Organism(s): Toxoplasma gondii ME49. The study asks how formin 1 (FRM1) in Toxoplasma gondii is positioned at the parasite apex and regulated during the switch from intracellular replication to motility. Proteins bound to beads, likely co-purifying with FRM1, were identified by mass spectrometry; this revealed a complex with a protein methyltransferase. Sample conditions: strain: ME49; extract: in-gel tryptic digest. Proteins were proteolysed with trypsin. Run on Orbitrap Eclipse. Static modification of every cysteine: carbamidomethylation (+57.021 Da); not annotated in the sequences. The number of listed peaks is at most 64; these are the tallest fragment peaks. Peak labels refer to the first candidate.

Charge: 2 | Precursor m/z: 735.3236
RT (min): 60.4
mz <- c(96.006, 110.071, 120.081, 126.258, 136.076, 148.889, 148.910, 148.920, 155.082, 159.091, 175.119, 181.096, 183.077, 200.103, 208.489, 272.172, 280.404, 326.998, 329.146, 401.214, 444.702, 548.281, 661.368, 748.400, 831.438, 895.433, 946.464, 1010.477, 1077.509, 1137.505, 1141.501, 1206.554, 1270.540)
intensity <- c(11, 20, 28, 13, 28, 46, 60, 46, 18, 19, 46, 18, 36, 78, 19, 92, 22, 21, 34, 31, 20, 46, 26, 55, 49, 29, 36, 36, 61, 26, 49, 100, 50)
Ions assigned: 175.119 -> y1 | 272.172 -> y2 | 401.214 -> y3 | 548.281 -> y4 | 661.368 -> y5 | 748.400 -> y6 | 895.433 -> y7 | 1141.501 -> y9 | 1270.540 -> y10 | 200.103 -> b2 | 329.146 -> b3 | 831.438 -> y7-CH4SO | 946.464 -> y8-CH4SO | 1077.509 -> y9-CH4SO | 1206.554 -> y10-CH4SO | 183.077 -> b2-NH3 | 120.081 -> F immonium
First choice: AQEMDM(+15.99)SLFEPR
Confidence: 99%
Formula: C61H96N16O22S2
Calculated monoisotopic mass: 1468.6327 Da
Precursor mass error: -0.0 ppm
Matched intensity: 67%
Cleavages seen: 9 of 11
Protein match: Myosin F (TGME49_278870, A0A125YRU2)
Position in protein: 344-355
Measured neutral mass: 1468.633 Da